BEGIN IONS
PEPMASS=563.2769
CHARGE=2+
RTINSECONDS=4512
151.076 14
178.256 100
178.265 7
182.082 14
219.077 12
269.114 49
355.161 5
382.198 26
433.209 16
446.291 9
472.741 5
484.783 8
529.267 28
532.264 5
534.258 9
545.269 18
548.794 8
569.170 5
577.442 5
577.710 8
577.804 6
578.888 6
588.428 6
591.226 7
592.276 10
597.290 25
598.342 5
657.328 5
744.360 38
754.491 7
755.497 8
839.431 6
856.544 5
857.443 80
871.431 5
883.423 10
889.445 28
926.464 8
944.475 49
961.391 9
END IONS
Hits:
  EIPEQFLSY: 0.99
Calculated monoisotopic mass: 1124.5390 Da
Explained intensity: 51%
Backbone bonds with an ion: 6 of 8
Observed mass: 1124.539 Da
Marked peaks: b(7) at 857.443 | b(8) at 944.475 | y(2) at 269.114 | b(6) at 744.360 | y(4) at 529.267 | y(3) at 382.198 | b(5) at 597.290 | y(1) at 182.082 | y(7) at 883.423 | b(8)-18 at 926.464 | b(7)-18 at 839.431 | PEQ internal at 355.161 | y(5) at 657.328

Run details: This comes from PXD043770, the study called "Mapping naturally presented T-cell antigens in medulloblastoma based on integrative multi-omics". The sample was sourced from Homo sapiens. Conditions of this sample: material: brain tumor tissue; clinical group: medulloblastoma; extract: HLA class I immunoprecipitation (W6/32). Digestion: none; peptides measured without protease treatment. Fragmentation was carried out by CID, with Orbitrap Fusion Lumos as the instrument.